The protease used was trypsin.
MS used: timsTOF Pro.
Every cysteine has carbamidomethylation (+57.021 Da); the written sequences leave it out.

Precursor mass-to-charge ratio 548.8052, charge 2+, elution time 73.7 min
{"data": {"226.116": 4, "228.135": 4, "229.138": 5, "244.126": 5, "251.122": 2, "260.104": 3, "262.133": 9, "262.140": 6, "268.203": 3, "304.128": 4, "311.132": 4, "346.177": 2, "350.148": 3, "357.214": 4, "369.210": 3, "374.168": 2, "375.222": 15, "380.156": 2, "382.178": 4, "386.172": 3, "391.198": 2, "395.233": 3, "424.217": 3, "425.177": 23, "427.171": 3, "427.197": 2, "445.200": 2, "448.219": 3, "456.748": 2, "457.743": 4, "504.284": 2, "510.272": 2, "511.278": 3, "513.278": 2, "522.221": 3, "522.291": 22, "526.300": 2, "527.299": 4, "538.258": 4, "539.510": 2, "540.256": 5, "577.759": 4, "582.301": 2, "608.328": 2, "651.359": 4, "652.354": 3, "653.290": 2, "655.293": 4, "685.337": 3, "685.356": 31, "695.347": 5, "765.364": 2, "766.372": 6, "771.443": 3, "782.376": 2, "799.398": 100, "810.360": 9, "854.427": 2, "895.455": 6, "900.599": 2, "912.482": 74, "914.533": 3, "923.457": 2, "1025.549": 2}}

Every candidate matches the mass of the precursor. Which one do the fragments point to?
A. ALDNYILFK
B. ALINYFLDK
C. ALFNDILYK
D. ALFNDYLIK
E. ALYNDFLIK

Answer: B (ALINYFLDK). Number of matched b and y ions: 4 for A, 9 for B, 5 for C, 5 for D and 4 for E.

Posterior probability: 0.99
Fragment assignments: 262.14 y2; 375.22 y3; 522.29 y4; 685.36 y5; 799.40 y6; 912.48 y7; 456.75 y7^2; 1025.55 y8; 513.28 y8^2; 244.13 y2-18; 357.21 y3-18; 504.28 y4-18; 782.38 y6-17; 391.20 y6-18^2; 895.46 y7-17; 395.23 b4-17; 228.14 internal IN